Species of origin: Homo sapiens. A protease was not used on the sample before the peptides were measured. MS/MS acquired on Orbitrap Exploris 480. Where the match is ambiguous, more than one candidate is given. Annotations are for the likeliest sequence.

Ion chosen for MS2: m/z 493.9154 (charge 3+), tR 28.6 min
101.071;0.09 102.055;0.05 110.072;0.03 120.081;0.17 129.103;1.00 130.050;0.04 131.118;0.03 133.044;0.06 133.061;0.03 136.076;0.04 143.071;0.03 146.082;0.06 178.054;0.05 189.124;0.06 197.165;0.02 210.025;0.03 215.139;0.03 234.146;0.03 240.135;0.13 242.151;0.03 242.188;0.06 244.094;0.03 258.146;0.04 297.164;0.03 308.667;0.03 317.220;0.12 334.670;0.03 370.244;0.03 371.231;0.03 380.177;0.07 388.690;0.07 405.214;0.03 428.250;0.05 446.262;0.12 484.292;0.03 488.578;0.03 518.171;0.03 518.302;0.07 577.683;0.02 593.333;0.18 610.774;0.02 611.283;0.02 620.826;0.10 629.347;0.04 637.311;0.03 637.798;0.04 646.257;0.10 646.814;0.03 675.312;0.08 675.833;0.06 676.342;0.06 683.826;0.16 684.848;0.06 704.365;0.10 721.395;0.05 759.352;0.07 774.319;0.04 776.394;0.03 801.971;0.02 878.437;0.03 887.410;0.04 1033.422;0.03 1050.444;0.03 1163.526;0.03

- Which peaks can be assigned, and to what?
  189.124,y_2
317.220,y_3
446.262,y_4
593.333,y_5
297.164,y_5++
721.395,y_6
683.826,y_11++
242.188,b_2
370.244,b_3
484.292,b_4
759.352,b_6
380.177,b_6++
887.410,b_7
1163.526,b_9
428.250,y_4-H2O
704.365,y_6-NH3
610.774,y_10-H2O++
675.312,y_11-NH3++
637.311,b_10-H2O++
637.798,b_10-NH3++
371.231,int EKL
405.214,int FEK
518.171,int QNC(+57.02)D
518.302,int FEKL
101.071,imm Q
102.055,imm E
120.081,imm F
133.044,imm C(cam)

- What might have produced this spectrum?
  #1 IKQNC(+57.02)DQFEKLG: 99%

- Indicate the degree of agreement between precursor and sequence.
  The calculated m/z equals 493.9135; accordingly, the error equals +3.8 ppm.